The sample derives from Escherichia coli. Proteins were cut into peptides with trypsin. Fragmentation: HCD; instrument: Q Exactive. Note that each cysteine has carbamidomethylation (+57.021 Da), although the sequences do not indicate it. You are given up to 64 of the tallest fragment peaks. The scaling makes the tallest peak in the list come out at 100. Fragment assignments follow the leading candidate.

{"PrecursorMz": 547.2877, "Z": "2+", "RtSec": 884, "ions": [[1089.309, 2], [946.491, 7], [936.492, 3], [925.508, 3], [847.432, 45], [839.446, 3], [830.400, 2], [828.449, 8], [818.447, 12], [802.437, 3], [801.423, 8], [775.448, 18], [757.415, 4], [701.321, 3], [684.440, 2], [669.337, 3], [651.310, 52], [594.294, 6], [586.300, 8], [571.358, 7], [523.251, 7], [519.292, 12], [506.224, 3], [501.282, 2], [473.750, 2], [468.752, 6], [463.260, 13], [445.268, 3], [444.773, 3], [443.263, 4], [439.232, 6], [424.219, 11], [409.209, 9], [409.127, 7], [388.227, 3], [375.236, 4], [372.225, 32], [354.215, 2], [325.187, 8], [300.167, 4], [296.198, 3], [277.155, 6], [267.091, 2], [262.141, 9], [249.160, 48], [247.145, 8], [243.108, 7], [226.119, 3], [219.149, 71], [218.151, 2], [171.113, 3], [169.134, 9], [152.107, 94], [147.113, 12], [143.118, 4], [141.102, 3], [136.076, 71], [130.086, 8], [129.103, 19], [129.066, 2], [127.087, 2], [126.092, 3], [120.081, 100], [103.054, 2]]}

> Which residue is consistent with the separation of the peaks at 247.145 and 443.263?
The gap equals 196.118 and corresponds to lysine (K) with crotonylation, which has a residue mass of 196.121.

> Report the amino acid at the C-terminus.
K = lysine.

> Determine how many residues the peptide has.
Residues: 9.

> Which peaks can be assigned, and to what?
147.113 y1 +K, 262.141 y2 +D, 409.209 y3 +F, 523.251 y4 +N, 594.294 y5 +A, 651.310 y6 +G, 847.432 y7 +K[Crotonyl], 424.219 y7(2+), 946.491 y8 +V, 473.750 y8(2+), 247.145 b2 +FV, 443.263 b3 +K[Crotonyl], 129.103 y1-H2O, 130.086 y1-NH3, 506.224 y4-NH3, 830.400 y7-NH3, 219.149 a2, 129.066 internal GA, 243.108 internal GAN, 296.198 internal VK[Crotonyl], 325.187 internal K[Crotonyl]GA, 439.232 internal K[Crotonyl]GAN, 120.081 Imm-F

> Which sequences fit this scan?
FVK[Crotonyl]GANFDK (confidence 90%)